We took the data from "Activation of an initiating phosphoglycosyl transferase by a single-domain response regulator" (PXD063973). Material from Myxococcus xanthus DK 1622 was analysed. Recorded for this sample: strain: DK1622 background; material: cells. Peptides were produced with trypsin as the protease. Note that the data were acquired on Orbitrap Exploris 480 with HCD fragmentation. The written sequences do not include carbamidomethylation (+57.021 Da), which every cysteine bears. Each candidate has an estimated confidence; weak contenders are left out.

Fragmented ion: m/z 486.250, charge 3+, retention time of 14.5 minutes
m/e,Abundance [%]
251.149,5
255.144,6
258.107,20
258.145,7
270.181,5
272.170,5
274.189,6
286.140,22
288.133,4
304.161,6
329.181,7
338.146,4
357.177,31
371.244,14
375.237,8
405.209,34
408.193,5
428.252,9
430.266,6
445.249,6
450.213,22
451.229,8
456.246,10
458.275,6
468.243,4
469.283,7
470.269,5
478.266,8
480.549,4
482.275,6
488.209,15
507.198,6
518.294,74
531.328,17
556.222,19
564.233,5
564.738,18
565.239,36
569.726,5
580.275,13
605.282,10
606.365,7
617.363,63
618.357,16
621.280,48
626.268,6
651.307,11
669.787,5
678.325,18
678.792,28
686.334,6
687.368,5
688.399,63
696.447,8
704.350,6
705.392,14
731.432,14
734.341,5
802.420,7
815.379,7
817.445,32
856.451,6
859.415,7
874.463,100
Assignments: 274.189 -> y2 +VR, 375.237 -> y3 +T, 531.328 -> y5 +GV, 618.357 -> y6 +S, 705.392 -> y7 +S, 338.146 -> b3 +HAE, 451.229 -> b4 +L, 580.275 -> b5 +E, 651.307 -> b6 +A, 734.341 -> b7-H2O
Peptide: HAELEATSSGVTVR
Reliability: high, 90%
Mods: none | Elemental formula: C60H101N19O23 | Calculated monoisotopic mass: 1455.7318 Da | Matched intensity: 10% | Protein match: FHA domain/tetratricopeptide repeat protein (MXAN_3108, Q1D7R2) | Protein's organism: Myxococcus xanthus | Measured neutral mass: 1455.728 Da | Residues whose order the peaks leave open: H1-E3, G10-V11, V13-R14